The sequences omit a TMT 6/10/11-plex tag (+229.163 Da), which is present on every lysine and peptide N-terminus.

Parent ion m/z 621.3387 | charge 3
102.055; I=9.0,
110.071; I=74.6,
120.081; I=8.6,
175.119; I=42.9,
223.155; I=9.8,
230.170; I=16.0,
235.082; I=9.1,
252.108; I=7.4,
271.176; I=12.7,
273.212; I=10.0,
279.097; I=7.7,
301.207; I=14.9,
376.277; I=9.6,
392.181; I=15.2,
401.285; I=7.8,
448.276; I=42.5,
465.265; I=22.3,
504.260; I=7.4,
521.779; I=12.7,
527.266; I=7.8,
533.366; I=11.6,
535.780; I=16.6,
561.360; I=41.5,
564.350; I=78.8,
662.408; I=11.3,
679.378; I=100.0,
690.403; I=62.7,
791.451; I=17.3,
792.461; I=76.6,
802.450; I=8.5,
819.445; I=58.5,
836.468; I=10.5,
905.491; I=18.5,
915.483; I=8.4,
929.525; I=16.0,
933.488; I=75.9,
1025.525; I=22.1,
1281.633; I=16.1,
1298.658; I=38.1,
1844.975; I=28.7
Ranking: {"AFLEENHLDYIIR": "99%"}
Modifications: only the fixed ones; Elemental formula: C83[13C]4H133N20[15N]O24; Intensity explained: 89%; Bond coverage: 11 of 12
Assigned peaks:
102.055; I=9.0 = immonium E,
110.071; I=74.6 = immonium H,
120.081; I=8.6 = immonium F,
175.119; I=42.9 = y1,
223.155; I=9.8 = ?,
230.170; I=16.0 = intact tag,
235.082; I=9.1 = ?,
252.108; I=7.4 = internal-NH,
271.176; I=12.7 = y2-NH3,
273.212; I=10.0 = a1,
279.097; I=7.7 = internal-DY,
301.207; I=14.9 = b1,
376.277; I=9.6 = ?,
392.181; I=15.2 = internal-LDY,
401.285; I=7.8 = y3,
448.276; I=42.5 = b2,
465.265; I=22.3 = y7^2,
504.260; I=7.4 = ?,
521.779; I=12.7 = ?,
527.266; I=7.8 = b7-NH3^2,
533.366; I=11.6 = a3,
535.780; I=16.6 = b7^2,
561.360; I=41.5 = b3,
564.350; I=78.8 = y4,
662.408; I=11.3 = a4,
679.378; I=100.0 = y5,
690.403; I=62.7 = b4,
791.451; I=17.3 = a5,
792.461; I=76.6 = y6,
802.450; I=8.5 = ?,
819.445; I=58.5 = b5,
836.468; I=10.5 = ?,
905.491; I=18.5 = a6,
915.483; I=8.4 = b6-H2O,
929.525; I=16.0 = y7,
933.488; I=75.9 = b6,
1025.525; I=22.1 = ?,
1281.633; I=16.1 = b9-NH3,
1298.658; I=38.1 = b9,
1844.975; I=28.7 = ?

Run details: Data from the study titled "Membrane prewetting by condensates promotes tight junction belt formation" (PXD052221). Biological source: Canis lupus familiaris. The sample: strain: MDCK-II. Proteins were digested with trypsin. The measurements were made on Orbitrap Fusion Lumos.